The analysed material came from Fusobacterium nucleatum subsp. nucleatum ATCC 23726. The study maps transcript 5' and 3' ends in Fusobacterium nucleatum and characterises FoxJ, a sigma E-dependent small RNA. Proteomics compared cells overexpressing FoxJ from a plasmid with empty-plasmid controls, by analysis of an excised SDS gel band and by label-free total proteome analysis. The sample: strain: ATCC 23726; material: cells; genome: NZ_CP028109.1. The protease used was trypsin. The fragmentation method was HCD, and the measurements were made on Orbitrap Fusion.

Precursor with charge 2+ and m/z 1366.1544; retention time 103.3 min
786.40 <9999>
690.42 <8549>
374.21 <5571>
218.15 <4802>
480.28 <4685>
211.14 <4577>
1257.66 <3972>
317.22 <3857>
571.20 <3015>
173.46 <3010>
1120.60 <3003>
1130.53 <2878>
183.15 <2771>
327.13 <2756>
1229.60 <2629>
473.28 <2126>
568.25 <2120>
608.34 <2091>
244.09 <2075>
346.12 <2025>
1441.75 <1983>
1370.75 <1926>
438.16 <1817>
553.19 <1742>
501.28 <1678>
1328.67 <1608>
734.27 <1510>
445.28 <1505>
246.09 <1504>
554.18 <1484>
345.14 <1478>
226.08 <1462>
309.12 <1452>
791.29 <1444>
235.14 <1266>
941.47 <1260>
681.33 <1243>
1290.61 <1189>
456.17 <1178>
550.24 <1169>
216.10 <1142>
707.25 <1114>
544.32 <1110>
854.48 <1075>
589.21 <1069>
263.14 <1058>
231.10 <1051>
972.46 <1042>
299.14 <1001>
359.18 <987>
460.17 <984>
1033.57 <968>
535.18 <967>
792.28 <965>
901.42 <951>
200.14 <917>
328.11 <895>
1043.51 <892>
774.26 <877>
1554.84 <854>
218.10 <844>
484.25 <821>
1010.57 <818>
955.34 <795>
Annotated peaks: 218.15 y2; 317.22 y3; 480.28 y4; 690.42 y6; 1033.57 y9; 1120.60 y10; 1257.66 y11; 1370.75 y12; 244.09 b2; 345.14 b3; 589.21 b5; 200.14 y2-H2O; 226.08 b2-H2O; 327.13 b3-H2O; 328.11 b3-NH3; 456.17 b4-H2O; 571.20 b5-H2O; 734.27 b6-H2O; 791.29 b7-H2O; 792.28 b7-NH3; 955.34 b8-NH3; 216.10 a2; 346.12 int TED; 374.21 int PLY; 460.17 int NTED; 473.28 int PLYV; 544.32 int PLYVA
Interpretation: ENTEDYGYEFLLHSNTQPLYVAK (99%)
Monoisotopic mass: 2730.2813 Da; Share of listed intensity explained: 50%; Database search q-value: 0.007; Source protein: Putative dipeptidase (pepD2, D5RFX7); Protein positions: 350-372; Protein's organism: Fusobacterium nucleatum; Neutral mass: 2730.294 Da; Order not shown by the fragments: E1-N2, E4-D5, Y6-L11, N15-Q17, P18-L19, A22-K23